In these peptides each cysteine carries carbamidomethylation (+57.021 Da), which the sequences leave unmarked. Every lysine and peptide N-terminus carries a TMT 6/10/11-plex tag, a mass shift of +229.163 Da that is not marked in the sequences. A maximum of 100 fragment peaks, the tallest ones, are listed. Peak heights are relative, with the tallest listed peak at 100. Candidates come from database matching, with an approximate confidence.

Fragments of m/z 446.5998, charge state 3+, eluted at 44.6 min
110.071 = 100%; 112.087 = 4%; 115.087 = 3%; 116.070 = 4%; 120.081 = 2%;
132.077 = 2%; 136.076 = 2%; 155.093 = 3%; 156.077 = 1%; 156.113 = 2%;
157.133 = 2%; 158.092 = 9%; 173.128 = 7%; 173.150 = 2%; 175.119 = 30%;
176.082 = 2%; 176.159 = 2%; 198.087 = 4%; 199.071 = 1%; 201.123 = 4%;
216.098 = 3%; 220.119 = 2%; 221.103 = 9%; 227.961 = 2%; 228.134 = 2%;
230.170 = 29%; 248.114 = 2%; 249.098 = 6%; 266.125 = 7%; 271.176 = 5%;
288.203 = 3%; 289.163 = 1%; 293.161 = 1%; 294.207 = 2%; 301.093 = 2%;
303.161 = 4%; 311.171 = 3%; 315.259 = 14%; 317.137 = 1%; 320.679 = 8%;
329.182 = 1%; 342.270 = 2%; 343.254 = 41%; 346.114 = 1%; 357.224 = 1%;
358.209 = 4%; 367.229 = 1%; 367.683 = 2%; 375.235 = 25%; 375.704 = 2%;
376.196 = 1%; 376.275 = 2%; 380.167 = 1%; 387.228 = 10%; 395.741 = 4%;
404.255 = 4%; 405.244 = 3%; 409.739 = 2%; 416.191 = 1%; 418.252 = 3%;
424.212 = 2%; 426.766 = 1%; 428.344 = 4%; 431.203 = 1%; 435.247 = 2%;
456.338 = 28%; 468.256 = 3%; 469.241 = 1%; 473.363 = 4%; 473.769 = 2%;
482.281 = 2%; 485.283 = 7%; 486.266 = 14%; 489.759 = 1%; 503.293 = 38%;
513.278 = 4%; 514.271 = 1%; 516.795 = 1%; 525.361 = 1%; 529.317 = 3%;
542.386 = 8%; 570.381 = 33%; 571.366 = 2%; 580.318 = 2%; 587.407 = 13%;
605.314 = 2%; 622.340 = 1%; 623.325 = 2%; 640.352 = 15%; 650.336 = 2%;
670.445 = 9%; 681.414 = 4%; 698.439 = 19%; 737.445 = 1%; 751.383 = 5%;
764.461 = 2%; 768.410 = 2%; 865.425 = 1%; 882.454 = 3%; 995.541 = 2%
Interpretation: LLNQHQSIR - 99%
PTMs: only the fixed ones; Elemental formula: C55[13C]4H101N18[15N]O16; Theoretical neutral mass: 1336.7778 Da; Mass error: -0.2 ppm; Share of listed intensity explained: 79%; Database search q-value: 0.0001; Source protein: Spectrin beta chain (beta-Spec, Q00963); Organism: Drosophila melanogaster; Neutral mass: 1336.778 Da
What each peak is: y1 +R (175.119) | y2 +I (288.203) | y3 +S (375.235) | y4 +Q (503.293) | y5 +H (640.352) | y5(2+) (320.679) | y6 +Q (768.410) | y7 +N (882.454) | y8 +L (995.541) | b1 +L (343.254) | b2 +L (456.338) | b3 +N (570.381) | b4 +Q (698.439) | b5(2+) +H (418.252) | b6(2+) +Q (482.281) | y1-17 (158.092) | y2-17 (271.176) | y3-18 (357.224) | y3-17 (358.209) | y4-18 (485.283) | y4-17 (486.266) | y5-18 (622.340) | y5-17 (623.325) | y6-17 (751.383) | y6-18(2+) (375.704) | y6-17(2+) (376.196) | y7-17 (865.425) | y8-17(2+) (489.759) | b4-17 (681.414) | b5-17(2+) (409.739) | b6-17(2+) (473.769) | b7-18(2+) (516.795) | a1 (315.259) | a2 (428.344) | a3 (542.386) | a4 (670.445) | internal SI-28 (173.128) | internal QS-18 (198.087) | internal SI (201.123) | internal QS (216.098) | internal LN (228.134) | internal QH (266.125) | internal QSI-18 (311.171) | internal QSI (329.182) | internal NQH (380.167) | immonium H (110.071) | immonium R-17 (112.087) | cleaved tag (230.170)

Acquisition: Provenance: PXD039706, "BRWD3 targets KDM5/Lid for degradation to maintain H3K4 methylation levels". The sample is from Drosophila melanogaster. The sample: material: embryos; time: 18-24 h after egg laying; extract: anti-HA immunoprecipitation; mixed conditions: BRWD3-HA IP and Oregon-R control IP, 3 replicates each. The proteins had been digested by trypsin. The instrument was Orbitrap Fusion, and the fragmentation method was HCD.